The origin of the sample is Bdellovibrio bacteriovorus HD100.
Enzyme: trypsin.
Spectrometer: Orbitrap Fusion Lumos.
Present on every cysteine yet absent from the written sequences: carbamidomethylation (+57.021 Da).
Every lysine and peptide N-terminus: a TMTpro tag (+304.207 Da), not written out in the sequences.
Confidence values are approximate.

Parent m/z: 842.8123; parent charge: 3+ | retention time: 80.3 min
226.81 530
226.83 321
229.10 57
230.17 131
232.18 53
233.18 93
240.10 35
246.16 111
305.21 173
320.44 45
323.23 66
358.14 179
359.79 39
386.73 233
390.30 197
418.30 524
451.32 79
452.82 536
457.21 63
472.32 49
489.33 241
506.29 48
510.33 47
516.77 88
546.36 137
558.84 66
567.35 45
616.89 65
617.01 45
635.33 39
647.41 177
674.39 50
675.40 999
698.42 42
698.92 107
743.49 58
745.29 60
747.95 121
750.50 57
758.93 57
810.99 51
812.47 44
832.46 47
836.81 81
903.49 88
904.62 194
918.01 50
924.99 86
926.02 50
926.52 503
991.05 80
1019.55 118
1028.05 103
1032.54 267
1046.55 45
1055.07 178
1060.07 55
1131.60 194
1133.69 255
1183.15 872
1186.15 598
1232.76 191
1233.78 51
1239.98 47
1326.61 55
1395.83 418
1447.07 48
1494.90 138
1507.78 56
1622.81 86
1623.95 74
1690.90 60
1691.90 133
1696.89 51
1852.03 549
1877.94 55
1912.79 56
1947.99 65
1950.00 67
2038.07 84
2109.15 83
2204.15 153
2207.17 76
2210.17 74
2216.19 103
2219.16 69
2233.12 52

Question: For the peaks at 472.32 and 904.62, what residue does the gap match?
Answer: The gap amounts to 432.30; the matching residue is lysine (K) with a TMTpro tag at residue mass 432.30.

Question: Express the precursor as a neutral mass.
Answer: 2525.415 Da, where the mass equals 3 times (m/z − 1.00728).

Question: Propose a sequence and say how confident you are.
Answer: LAGEPMEVYVNDKLIAR, probability 99%

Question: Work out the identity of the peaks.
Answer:
246.16,y(2)+ +AR
472.32,y(4)+ +LI
904.62,y(5)+ +K
452.82,y(5)++
510.33,y(6)++ +D
1133.69,y(7)+ +N
567.35,y(7)++
1232.76,y(8)+ +V
616.89,y(8)++
1395.83,y(9)+ +Y
698.42,y(9)++
1494.90,y(10)+ +V
747.95,y(10)++
1623.95,y(11)+ +E
812.47,y(11)++
1852.03,y(13)+ +PM
926.52,y(13)++
991.05,y(14)++ +E
2038.07,y(15)+ +G
1019.55,y(15)++
2109.15,y(16)+ +A
1055.07,y(16)++
418.30,b(1)+ +L
489.33,b(2)+ +A
546.36,b(3)+ +G
675.40,b(4)+ +E
903.49,b(6)+ +PM
1032.54,b(7)+ +E
1131.60,b(8)+ +V
1507.78,b(11)+ +YVN
1622.81,b(12)+ +D
1028.05,b(13)++ +K
558.84,y(7)-NH3++
918.01,y(13)-NH3++
1046.55,y(16)-NH3++
390.30,a(1)+
647.41,a(4)+
836.81,parent-H2O+++
229.10,internal PM
358.14,internal EPM
457.21,internal PMEV
305.21,intact tag

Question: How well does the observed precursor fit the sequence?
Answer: The computed m/z is 842.8130; the error is therefore -0.9 ppm.

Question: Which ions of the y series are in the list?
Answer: y2, y4, y5, y6, y7, y8, y9, y10, y11, y13, y14, y15 and y16.